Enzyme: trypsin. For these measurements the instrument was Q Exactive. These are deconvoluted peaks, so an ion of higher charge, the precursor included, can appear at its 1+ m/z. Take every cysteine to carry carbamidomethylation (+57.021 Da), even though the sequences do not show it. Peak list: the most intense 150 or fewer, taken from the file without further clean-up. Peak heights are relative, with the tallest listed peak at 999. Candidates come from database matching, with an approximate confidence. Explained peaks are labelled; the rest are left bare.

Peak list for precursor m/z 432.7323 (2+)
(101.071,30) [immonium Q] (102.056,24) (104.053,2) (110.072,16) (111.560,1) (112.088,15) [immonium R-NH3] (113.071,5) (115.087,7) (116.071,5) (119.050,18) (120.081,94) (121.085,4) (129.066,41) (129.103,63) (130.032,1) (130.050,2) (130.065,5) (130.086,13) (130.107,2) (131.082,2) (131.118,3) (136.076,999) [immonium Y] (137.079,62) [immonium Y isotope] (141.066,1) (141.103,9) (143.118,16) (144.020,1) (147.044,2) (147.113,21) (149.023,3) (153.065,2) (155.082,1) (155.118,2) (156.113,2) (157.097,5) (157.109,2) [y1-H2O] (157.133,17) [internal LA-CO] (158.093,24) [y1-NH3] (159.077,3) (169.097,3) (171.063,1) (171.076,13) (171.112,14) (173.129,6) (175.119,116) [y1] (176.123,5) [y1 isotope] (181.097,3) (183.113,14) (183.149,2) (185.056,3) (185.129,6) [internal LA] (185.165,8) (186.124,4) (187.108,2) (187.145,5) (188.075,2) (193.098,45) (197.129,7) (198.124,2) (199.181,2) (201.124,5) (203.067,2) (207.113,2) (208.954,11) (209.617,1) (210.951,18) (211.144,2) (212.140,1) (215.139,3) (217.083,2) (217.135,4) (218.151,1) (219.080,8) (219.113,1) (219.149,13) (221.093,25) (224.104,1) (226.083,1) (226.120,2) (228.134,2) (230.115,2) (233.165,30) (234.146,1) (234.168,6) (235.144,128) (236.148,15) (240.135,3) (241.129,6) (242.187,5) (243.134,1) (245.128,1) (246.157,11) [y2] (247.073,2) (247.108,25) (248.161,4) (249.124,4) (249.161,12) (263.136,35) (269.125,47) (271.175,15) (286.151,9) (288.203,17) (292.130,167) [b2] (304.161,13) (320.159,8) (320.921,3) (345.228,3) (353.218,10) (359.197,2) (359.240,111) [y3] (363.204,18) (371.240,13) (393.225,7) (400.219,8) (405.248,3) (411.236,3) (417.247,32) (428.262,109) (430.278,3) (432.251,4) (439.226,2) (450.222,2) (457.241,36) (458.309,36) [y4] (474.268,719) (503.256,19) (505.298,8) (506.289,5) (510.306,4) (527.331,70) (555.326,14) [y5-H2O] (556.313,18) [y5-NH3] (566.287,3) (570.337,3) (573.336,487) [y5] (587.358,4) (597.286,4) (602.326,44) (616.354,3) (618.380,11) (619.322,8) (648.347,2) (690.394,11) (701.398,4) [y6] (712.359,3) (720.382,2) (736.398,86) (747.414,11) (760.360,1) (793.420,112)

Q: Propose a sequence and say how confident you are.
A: YQDVLAR (85%); YQEGVLR (10%)
Another sequence also explains some of the peaks.

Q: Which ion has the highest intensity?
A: m/z 136.076 is labelled immonium Y, which refers to the immonium ion of tyrosine.

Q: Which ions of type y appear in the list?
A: y1, y2, y3, y4, y5 and y6.